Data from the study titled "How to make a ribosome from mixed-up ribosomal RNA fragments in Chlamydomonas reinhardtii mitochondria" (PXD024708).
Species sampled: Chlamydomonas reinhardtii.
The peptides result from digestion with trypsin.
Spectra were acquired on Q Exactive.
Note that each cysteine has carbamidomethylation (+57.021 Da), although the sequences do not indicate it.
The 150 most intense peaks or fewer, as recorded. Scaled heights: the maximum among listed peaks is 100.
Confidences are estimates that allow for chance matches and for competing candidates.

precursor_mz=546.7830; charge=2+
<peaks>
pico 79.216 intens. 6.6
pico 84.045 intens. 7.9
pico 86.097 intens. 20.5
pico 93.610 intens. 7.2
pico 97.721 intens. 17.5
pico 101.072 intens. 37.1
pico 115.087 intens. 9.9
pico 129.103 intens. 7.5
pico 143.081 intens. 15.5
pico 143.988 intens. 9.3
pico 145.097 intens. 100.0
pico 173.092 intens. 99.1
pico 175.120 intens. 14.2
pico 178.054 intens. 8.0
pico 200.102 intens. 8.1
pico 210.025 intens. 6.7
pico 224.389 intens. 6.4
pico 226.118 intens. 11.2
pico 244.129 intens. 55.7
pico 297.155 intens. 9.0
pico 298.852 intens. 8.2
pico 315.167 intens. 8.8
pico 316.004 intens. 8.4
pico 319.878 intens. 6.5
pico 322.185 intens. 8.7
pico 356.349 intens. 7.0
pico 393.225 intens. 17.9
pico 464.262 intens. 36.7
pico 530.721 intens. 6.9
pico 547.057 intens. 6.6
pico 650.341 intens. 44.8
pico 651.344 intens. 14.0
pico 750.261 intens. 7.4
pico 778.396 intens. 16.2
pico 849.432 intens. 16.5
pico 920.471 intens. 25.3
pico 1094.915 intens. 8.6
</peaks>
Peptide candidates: {"TAAAQWAAFR": "99%"}
Mods: none
Monoisotopic mass: 1091.5512 Da
Precursor error: +0.2 ppm
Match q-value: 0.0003
Species: Chlamydomonas reinhardtii
Precursor neutral mass: 1091.551 Da
Order not fixed by the main ion series: T1-A2
Fragment matches:
immonium Q-NH3 84.045
immonium Q 101.072
internal-AA-CO 115.087
internal-AA 143.081
a2 145.097
b2 173.092
y1 175.120
internal-AQ 200.102
b3-H2O 226.118
b3 244.129
b4-H2O 297.155
b4 315.167
y2 322.185
y3 393.225
y4 464.262
y5 650.341
y5 isotope 651.344
y6 778.396
y7 849.432
y8 920.471